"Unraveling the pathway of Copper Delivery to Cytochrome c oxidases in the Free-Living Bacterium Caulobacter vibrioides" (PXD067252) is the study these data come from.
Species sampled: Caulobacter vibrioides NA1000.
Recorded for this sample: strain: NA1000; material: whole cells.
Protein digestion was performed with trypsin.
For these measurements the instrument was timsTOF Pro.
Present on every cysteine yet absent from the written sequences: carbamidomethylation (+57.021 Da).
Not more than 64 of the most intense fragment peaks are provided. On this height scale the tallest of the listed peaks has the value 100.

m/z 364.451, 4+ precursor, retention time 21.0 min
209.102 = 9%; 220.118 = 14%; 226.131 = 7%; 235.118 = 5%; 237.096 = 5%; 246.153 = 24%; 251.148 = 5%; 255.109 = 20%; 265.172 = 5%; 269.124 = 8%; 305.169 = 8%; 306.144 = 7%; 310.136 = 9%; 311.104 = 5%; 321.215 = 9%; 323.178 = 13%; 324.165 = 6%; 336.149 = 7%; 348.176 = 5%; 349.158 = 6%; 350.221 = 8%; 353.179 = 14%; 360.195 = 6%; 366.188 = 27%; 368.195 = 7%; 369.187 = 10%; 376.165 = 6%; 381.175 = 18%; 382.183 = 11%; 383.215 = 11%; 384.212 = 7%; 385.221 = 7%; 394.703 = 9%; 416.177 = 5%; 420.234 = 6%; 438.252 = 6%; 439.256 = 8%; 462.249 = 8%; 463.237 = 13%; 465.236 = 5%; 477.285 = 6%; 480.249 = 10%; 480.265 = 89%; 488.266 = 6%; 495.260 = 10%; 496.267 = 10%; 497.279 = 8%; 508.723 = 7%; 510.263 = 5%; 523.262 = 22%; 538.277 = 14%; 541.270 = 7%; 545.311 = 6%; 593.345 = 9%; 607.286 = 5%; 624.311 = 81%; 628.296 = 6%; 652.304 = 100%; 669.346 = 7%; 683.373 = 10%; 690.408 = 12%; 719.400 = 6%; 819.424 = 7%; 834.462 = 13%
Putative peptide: LDRPPGEPLPHAR 0.99
PTMs: none | Explained intensity: 29% | Protein match: TetR-family transcriptional regulator (CCNA_00811, A0A0H3C7V1) | Position in protein: 122-134 | Organism: Caulobacter vibrioides | Neutral mass: 1453.775 Da | Residues whose order the peaks leave open: L1-R3, P4-E7, A12-R13
What each peak is:
- 246.15: y2
- 360.20: precursor-NH3++++
- 366.19: y3-NH3
- 368.20: b3-NH3
- 369.19: internal DRP
- 381.18: internal PPGE
- 383.22: y3
- 385.22: b3
- 463.24: y4-NH3
- 480.27: y4
- 488.27: b9++
- 593.35: y5
- 690.41: y6